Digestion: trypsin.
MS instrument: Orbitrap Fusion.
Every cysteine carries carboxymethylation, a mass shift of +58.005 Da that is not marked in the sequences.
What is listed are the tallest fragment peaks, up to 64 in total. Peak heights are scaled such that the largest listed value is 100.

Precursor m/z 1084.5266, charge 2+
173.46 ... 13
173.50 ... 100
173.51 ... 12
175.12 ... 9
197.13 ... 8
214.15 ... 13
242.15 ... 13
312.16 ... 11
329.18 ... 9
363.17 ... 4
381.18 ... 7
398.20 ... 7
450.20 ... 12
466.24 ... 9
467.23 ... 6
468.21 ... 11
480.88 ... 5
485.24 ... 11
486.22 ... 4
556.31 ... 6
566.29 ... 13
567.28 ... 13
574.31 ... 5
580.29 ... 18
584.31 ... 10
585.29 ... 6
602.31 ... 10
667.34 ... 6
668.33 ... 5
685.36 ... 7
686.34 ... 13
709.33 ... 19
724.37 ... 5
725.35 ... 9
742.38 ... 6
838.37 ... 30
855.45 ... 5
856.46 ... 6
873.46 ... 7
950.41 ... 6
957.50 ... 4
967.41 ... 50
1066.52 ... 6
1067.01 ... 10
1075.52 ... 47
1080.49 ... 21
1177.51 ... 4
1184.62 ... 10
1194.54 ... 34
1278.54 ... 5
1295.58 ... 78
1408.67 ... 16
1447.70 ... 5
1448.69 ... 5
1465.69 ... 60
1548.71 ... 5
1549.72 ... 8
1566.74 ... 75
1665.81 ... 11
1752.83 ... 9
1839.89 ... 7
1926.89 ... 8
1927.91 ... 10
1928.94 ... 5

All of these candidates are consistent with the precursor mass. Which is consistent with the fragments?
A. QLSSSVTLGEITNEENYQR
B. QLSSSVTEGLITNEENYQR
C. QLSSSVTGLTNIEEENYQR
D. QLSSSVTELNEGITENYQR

Best fit: C
For the b and y ions, the match counts are 16 for A, 14 for B, 20 for C and 13 for D.

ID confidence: 99%
Peak assignments: 175.12 y1 | 214.15 a2 | 242.15 b2 | 312.16 b3-17 | 329.18 b3 | 398.20 b4-18 | 466.24 y3 | 485.24 b5-18 | 486.22 b5-17 | 574.31 a6 | 580.29 y4 | 584.31 b6-18 | 585.29 b6-17 | 602.31 b6 | 685.36 b7-18 | 686.34 b7-17 | 709.33 y5 | 742.38 b8-18 | 838.37 y6 | 855.45 b9-18 | 873.46 b9 | 957.50 b10-17 | 967.41 y7 | 1075.52 precursor-18^2 | 1080.49 y8 | 1177.51 y9-17 | 1184.62 b12-17 | 1194.54 y9 | 1278.54 y10-17 | 1295.58 y10 | 1408.67 y11 | 1447.70 y12-18 | 1448.69 y12-17 | 1465.69 y12 | 1548.71 y13-18 | 1549.72 y13-17 | 1566.74 y13 | 1665.81 y14 | 1752.83 y15 | 1839.89 y16 | 1926.89 y17 | 1927.91 y17 iso1